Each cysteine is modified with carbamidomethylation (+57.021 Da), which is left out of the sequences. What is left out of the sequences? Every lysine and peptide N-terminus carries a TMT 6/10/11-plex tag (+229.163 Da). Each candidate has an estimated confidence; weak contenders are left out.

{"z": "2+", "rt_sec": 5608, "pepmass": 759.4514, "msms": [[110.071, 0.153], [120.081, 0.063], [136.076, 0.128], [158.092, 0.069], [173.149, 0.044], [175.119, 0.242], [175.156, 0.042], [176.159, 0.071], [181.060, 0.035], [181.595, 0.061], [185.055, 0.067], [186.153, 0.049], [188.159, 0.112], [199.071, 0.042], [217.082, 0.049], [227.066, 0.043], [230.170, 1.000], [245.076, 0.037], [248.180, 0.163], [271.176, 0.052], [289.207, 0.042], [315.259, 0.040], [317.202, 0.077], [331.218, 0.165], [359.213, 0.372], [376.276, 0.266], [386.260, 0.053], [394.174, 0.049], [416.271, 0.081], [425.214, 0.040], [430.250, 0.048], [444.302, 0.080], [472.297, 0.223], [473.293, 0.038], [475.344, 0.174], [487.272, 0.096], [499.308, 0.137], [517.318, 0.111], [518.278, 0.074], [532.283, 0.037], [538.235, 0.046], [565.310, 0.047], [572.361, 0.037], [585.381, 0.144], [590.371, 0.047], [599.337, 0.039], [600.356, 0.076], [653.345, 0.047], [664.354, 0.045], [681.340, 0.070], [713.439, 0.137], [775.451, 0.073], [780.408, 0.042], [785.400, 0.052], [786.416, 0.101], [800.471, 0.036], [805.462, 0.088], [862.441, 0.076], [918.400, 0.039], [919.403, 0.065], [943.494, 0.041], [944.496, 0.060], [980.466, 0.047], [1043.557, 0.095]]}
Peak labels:
y1	376.276
y2	475.344
y3	590.371
y5	805.462
b1	359.213
b2	472.297
b3	585.381
b4	713.439
b5	800.471
b7	1043.557
y3-H2O	572.361
a1	331.218
a2	444.302
cleaved tag	230.170
Matches:
#1 ELLQSQDVK | 0.99
Mods: only the fixed ones | Chemical formula: C61[13C]8H118N14[15N]2O21 | Monoisotopic mass: 1516.8867 Da | Precursor mass error: +1.0 ppm | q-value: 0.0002 | Stretches of unproven order: none

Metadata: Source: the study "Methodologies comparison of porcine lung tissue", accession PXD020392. Biological source: Sus scrofa domesticus. Digestion protease: trypsin. Acquisition: HCD on Orbitrap Fusion Lumos.